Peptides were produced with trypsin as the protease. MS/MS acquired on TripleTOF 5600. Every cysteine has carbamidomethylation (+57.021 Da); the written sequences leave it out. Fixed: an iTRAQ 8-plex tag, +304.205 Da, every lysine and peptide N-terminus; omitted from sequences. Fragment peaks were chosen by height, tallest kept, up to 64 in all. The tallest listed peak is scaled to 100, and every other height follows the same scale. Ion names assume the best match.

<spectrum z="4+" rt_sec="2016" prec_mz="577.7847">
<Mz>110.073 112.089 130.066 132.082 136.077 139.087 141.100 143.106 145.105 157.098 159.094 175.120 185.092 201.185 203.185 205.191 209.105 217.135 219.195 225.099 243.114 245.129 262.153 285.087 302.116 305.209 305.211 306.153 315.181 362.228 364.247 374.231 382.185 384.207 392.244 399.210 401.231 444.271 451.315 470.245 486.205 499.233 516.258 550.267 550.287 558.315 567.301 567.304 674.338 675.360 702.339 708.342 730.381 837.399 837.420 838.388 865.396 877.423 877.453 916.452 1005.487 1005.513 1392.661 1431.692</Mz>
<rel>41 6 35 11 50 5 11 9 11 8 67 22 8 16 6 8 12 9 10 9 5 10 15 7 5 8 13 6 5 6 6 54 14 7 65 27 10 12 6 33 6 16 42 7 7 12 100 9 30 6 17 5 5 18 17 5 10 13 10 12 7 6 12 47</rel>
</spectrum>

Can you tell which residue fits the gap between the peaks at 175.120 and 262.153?
It works out to 87.033, which fits serine (S) (residue mass 87.032).

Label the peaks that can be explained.
imm(H) = 110.073, imm(Y) = 136.077, int(PS-CO) = 157.098, imm(W) = 159.094, y1 = 175.120, int(PS) = 185.092, int(AH) = 209.105, int(HS) = 225.099, y2-NH3 = 245.129, y2 = 262.153, int(WD) = 302.116, cleaved tag = 305.211, y7+++ = 306.153, a1 = 364.247, y3-NH3 = 382.185, b1 = 392.244, y3 = 399.210, int(PFR) = 401.231, y4 = 470.245, int(DPFR) = 516.258, y5-NH3 = 550.267, b3-H2O = 558.315, y5 = 567.301, int(PFRDW) = 702.339, int(PFRDWY) = 865.396, b5 = 877.423, y7 = 916.452, b9 = 1392.661, y11 = 1431.692

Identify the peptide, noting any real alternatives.
- SPSWDPFRDWYPAHSR 0.99